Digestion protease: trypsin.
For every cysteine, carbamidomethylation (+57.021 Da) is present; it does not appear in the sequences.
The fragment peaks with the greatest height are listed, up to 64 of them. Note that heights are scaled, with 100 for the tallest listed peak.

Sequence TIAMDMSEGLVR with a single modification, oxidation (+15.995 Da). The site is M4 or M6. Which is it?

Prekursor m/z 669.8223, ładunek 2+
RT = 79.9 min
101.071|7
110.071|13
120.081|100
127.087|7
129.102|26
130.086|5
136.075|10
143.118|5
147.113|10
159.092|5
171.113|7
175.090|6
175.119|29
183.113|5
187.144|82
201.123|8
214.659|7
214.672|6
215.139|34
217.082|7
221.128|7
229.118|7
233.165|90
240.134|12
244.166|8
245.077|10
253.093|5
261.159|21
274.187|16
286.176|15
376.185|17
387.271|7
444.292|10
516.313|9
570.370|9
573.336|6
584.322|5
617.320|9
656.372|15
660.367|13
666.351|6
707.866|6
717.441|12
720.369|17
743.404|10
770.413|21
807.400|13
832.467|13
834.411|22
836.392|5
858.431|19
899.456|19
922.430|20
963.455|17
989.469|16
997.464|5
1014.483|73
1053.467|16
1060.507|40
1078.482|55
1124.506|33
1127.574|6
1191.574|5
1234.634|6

The ion evidence from y7 at 807.400 and y8 at 922.430 matches a modified M6 and not a modification on M4. The peptide is TIAMDM(+15.99)SEGLVR, with the modification on M6.

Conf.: very strong, 99%
Peak assignments: a2 187.144, y10-64 1060.507, b2 215.139, y10 1124.506, y1 175.119, y8 922.430, y8-64 858.431, y2 274.187, y9-64 989.469, y9 1053.467, b3 286.176, y6 660.367, y7 807.400, y4 444.292, y7-64 743.404, y3 387.271, y5 573.336